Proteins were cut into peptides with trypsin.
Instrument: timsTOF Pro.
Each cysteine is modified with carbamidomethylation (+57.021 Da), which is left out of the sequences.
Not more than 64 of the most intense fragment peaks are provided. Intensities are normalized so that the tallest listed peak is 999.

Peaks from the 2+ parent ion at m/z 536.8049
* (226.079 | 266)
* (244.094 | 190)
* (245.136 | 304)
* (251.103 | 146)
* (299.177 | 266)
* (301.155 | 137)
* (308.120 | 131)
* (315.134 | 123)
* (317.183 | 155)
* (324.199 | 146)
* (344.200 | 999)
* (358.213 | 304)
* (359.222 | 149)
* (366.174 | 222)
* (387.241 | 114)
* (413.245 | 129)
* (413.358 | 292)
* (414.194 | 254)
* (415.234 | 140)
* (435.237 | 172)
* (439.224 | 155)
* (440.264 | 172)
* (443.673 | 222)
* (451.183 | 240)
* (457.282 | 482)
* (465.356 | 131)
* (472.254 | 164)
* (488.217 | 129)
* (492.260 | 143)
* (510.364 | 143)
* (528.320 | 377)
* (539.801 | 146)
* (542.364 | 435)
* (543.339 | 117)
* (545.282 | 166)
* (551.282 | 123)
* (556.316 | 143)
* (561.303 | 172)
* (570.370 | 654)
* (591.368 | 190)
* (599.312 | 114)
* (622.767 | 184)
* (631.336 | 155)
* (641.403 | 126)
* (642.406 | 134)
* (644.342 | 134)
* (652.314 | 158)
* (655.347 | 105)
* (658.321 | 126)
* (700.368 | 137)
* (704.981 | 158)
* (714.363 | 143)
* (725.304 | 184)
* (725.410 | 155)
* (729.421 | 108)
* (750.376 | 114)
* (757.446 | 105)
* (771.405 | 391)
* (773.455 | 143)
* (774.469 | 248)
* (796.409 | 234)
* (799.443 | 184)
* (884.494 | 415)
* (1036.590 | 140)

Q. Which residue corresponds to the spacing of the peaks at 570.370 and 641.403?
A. The difference is 71.033, which corresponds to alanine (A), residue mass 71.037.

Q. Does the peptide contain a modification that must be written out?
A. Modifications to report: none.

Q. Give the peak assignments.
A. y3+ +QVA at 317.183, y7+ at 729.421, b3+ +IVM at 344.200, b4+ +L at 457.282, b5+ +L at 570.370, b6+ +A at 641.403, b8+ +DQ at 884.494, y4-H2O+ at 414.194, y6-NH3+ at 599.312

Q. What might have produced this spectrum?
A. {"IVMLLADQVA": 0.98}

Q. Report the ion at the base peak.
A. The ion b3+ gives the peak at m/z 344.200; it corresponds to the first 3 residues (IVM), charge 1+.

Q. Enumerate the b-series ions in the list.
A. b3, b4, b5, b6 and b8.

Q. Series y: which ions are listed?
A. y3 and y7.